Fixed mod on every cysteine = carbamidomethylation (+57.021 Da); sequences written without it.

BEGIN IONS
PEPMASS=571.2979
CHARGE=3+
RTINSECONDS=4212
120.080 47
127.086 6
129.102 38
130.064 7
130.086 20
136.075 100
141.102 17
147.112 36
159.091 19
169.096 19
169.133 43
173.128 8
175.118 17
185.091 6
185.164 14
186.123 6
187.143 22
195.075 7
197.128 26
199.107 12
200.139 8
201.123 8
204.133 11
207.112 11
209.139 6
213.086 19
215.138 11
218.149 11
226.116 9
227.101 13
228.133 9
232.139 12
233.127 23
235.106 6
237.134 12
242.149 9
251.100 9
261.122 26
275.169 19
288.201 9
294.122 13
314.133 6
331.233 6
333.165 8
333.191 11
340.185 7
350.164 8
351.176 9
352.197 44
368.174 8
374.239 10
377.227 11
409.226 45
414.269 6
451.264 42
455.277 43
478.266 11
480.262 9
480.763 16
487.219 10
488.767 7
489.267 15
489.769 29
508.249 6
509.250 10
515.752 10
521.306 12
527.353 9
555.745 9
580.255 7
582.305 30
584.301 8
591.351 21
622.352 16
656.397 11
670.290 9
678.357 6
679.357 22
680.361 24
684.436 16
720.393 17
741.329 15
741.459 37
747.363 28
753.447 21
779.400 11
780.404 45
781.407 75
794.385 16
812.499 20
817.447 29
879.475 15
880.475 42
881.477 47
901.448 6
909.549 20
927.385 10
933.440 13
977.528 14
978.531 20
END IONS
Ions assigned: 129.102 [y1-H2O], 130.086 [y1-NH3], 147.112 [y1], 187.143 [a2], 197.128 [b2-H2O], 200.139 [y2-H2O], 201.123 [y2-NH3], 215.138 [b2], 218.149 [y2], 314.133 [internal-PDT], 331.233 [y3], 340.185 [b6++], 352.197 [b3], 368.174 [internal-HVM], 377.227 [y7-CH4SO++], 409.226 [y7++], 414.269 [y4-CH4SO], 451.264 [b4], 478.266 [y4], 487.219 [internal-PEIM[Oxidation]], 527.353 [y5-CH4SO], 582.305 [b5], 591.351 [y5], 656.397 [y6-CH4SO], 679.357 [b6], 720.393 [y6], 753.447 [y7-CH4SO], 794.385 [b7], 817.447 [y7]
Proposed peptide: TIHVMPDTPEIM[Oxidation]LAK [99%]
Modified residues: oxidation on M12; Calculated monoisotopic mass: 1710.8685 Da; Bonds covered: 13 of 14; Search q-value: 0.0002; Source protein: Nebulin (Neb, A0A571BF58); Protein positions: 3700-3714; Organism: Mus musculus; Measured neutral mass: 1710.872 Da; Order not fixed by the main ion series: T1-I2
Looks chimeric with: NVHFGDAADYTFVAGK (3+, m/z 571.27): 204.133 [y2], 275.169 [y3], 351.176 [b3], 374.239 [y4], 521.306 [y5], 622.352 [y6], 670.290 [b6], 741.329 [b7]

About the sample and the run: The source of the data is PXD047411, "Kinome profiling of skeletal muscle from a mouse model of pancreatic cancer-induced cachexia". Sample: Mus musculus. Sample details: strain: C57BL/6J; material: quadriceps muscle; extract: multiplexed kinase inhibitor bead enrichment. Protein cleavage by trypsin. Fragment spectra were generated by HCD and measured on Q Exactive HF.